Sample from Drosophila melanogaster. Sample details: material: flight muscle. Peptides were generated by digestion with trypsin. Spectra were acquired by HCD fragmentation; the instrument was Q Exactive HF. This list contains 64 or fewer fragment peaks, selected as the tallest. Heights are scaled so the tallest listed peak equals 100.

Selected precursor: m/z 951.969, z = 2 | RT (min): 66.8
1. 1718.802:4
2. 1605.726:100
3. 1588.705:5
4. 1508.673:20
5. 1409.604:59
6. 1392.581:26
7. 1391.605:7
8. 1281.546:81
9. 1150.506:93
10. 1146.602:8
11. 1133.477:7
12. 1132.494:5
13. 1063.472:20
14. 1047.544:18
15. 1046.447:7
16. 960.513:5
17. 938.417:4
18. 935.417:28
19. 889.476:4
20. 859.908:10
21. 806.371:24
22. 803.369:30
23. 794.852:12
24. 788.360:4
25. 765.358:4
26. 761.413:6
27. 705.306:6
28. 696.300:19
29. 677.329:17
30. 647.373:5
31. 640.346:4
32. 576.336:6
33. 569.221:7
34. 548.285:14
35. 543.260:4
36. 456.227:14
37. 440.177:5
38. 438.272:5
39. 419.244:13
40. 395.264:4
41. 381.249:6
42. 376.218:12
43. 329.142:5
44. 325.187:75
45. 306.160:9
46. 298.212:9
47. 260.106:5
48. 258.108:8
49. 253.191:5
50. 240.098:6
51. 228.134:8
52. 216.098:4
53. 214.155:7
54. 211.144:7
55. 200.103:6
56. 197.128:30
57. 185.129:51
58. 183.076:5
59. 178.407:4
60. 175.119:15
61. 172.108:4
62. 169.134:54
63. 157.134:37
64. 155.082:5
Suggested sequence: ALLPVQMSQEEEELMR
How sure: 0.99
Modifications: none
Theoretical neutral mass: 1901.9227 Da
Matched intensity: 88%
Cleavages seen: 14 of 15
From protein: Ryanodine receptor (RyR, Q24498)
Residues: 2231-2246
Taxon: Drosophila melanogaster
Neutral mass: 1901.923 Da
Order not shown by the fragments: A1-L2
Fragment ions:
157.134,a_2
169.134,internal PV-CO
175.119,y_1
185.129,b_2
197.128,internal PV
211.144,internal LP
216.098,internal SQ
228.134,internal VQ
240.098,internal QE-H2O
258.108,internal QE
260.106,internal QM
298.212,b_3
306.160,y_2
325.187,internal PVQ
395.264,b_4
419.244,y_3
438.272,internal LPVQ
456.227,internal PVQM
543.260,internal PVQMS
548.285,y_4
677.329,y_5
696.300,y_11-H2O++
705.306,y_11++
788.360,y_6-H2O
794.852,y_13-NH3++
803.369,y_13++
806.371,y_6
859.908,y_14++
935.417,y_7
1046.447,y_8-NH3
1063.472,y_8
1132.494,y_9-H2O
1133.477,y_9-NH3
1150.506,y_9
1281.546,y_10
1391.605,y_11-H2O
1392.581,y_11-NH3
1409.604,y_11
1508.673,y_12
1588.705,y_13-NH3
1605.726,y_13
1718.802,y_14
Likely also present: QAEQELADAHEQLNEVSAQNASISAAK/3 at m/z 951.46, with b_2 200.103, y_4 376.218, y_6 576.336, y_7 647.373, y_8 761.413, y_9 889.476, y_10 960.513, y_11 1047.544